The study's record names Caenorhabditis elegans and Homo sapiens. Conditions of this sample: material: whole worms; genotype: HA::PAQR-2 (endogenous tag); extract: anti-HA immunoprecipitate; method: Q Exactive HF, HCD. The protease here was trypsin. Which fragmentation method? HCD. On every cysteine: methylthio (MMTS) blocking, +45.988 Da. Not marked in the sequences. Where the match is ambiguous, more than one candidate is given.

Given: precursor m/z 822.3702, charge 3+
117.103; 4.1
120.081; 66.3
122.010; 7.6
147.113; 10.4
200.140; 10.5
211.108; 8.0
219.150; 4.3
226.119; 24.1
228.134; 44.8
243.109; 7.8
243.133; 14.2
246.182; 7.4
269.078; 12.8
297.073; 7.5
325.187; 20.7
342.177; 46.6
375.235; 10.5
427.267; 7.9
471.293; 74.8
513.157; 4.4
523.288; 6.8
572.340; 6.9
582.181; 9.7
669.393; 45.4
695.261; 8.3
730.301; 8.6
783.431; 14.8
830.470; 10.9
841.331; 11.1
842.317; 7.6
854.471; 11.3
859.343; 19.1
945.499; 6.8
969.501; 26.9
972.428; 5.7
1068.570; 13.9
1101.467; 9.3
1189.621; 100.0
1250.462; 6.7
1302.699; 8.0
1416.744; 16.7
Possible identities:
  QNDDGSLELECFVDANPTPQVK (prob. 0.99)
Mods: only the fixed ones
Molecular formula: C103H161N27O39S2
Source protein: Disorganized muscle protein 1 (dim-1, Q18066)
Protein's organism: Caenorhabditis elegans
Precursor neutral mass: 2464.089 Da
Order not shown by the fragments: Q1-N2, D3-L7, P19-Q20
Identified fragments: y4 (471.293); imm. F (120.081); y6 (669.393); internal QV (228.134); y9 (969.501); internal PQ (226.119); internal PQV (325.187); b8 (859.343); y7 (783.431); internal LE (243.133); y10 (1068.570); internal CF-CO (269.078); y8 (854.471); b8-H2O (841.331); internal QV-CO (200.140); y1 (147.113); b10 (1101.467); b7 (730.301); b2 (243.109); b8-NH3 (842.317); internal CF (297.073); y2 (246.182); y5 (572.340); internal PTPQV (523.288); b11 (1250.462); b9 (972.428); b5-NH3 (513.157)